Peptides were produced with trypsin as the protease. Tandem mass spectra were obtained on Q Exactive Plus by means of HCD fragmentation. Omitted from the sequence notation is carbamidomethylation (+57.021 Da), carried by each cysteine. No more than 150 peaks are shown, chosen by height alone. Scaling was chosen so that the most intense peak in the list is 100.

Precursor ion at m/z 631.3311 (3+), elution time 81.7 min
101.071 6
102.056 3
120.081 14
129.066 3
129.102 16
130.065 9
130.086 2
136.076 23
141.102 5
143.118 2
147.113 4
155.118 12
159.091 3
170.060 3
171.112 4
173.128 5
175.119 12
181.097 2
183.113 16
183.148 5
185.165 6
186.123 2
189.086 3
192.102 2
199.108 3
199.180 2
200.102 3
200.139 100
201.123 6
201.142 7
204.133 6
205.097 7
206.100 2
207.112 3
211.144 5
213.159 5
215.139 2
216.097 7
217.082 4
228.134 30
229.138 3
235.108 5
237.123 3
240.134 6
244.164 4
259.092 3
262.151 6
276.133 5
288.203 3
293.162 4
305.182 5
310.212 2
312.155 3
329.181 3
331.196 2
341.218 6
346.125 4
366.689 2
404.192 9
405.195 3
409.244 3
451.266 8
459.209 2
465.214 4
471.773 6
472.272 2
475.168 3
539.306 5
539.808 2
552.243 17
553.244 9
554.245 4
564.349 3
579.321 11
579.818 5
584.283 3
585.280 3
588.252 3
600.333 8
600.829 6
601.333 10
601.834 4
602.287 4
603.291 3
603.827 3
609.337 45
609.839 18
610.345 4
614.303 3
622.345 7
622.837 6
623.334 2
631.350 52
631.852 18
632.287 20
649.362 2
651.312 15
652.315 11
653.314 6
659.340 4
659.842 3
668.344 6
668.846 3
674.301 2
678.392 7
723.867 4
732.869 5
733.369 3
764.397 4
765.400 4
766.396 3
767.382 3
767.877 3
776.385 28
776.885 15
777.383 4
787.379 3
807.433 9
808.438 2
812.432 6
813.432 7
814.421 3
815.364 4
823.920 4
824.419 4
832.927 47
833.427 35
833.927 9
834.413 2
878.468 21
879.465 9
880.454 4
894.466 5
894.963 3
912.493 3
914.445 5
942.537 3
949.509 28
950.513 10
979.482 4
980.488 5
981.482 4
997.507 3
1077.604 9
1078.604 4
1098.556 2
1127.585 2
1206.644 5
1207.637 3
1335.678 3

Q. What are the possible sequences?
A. NILSEEEKAAENIYIR
Confidence in the match: 99%

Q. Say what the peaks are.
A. 102.056 is immonium E, 136.076 is immonium Y, 173.128 is internal LS-CO, 175.119 is y1, 183.113 is internal LS-H2O, 189.086 is internal SE-CO, 200.139 is a2, 201.123 is internal LS, 201.142 is a2 iso1, 217.082 is internal SE, 228.134 is b2, 229.138 is b2 iso1, 259.092 is internal EE, 288.203 is y2, 329.181 is internal EKA, 341.218 is b3, 346.125 is internal SEE, 451.266 is y3, 459.209 is internal LSEE, 475.168 is internal SEEE, 539.306 is y9^2, 539.808 is y9^2 iso1, 564.349 is y4, 603.827 is y10^2, 659.340 is y11-H2O^2, 659.842 is y11-H2O^2 iso1, 668.344 is y11^2, 668.846 is y11^2 iso1, 678.392 is y5, 723.867 is y12-H2O^2, 732.869 is y12^2, 733.369 is y12^2 iso1, 767.382 is y13-H2O^2, 767.877 is y13-H2O^2 iso1, 776.385 is y13^2, 776.885 is y13^2 iso1, 777.383 is y13^2 iso2, 807.433 is y6, 808.438 is y6 iso1, 823.920 is y14-H2O^2, 824.419 is y14-H2O^2 iso1, 832.927 is y14^2, 833.427 is y14^2 iso1, 833.927 is y14^2 iso2, 878.468 is y7, 879.465 is y7 iso1, 949.509 is y8, 950.513 is y8 iso1, 1077.604 is y9, 1078.604 is y9 iso1, 1206.644 is y10, 1207.637 is y10 iso1, 1335.678 is y11

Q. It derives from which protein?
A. Uncharacterized protein (AXG93_949s1020, A0A176W0B5), residues 33 to 48 (other genes whose proteins hold it: 1).

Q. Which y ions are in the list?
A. y1, y2, y3, y4, y5, y6, y7, y8, y9, y10, y11, y12, y13 and y14.

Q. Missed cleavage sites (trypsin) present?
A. 1, namely after K8.

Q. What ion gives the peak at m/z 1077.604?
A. For m/z 1077.604, the assignment is y9: the last 9 residues (KAAENIYIR), charge 1+.